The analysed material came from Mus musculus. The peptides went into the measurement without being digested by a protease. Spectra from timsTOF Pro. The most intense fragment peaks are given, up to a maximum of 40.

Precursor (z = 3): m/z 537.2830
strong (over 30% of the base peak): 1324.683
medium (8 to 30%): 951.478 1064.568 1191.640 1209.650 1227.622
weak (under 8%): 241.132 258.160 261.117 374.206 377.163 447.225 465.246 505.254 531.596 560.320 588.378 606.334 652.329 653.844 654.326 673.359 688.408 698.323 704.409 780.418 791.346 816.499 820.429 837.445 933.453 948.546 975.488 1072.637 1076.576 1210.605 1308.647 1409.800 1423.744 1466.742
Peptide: WVPYINGKFKKDD (0.99)
Modified residues: none | Mass error: -1.8 ppm | Backbone bonds with an ion: 10 of 12 | Protein: Cytochrome b-c1 complex subunit 10 (Uqcr11, Q9CPX8) | Precursor neutral mass: 1608.827 Da | Order not fixed by the main ion series: K11-D13
Peak assignments:
- 1324.683: y11
- 1064.568: y9
- 1227.622: y10
- 951.478: y8
- 837.445: y7
- 1423.744: y12
- 505.254: y4
- 258.160: a2
- 820.429: y7-NH3
- 652.329: y5
- 654.326: y11-NH3 2+
- 377.163: y3
- 653.844: y11-H2O 2+
- 374.206: int. PYI
- 933.453: y8-H2O
- 780.418: y6
- 673.359: int. PYINGK
- 1210.605: y10-NH3
- 531.596: parent-NH3 3+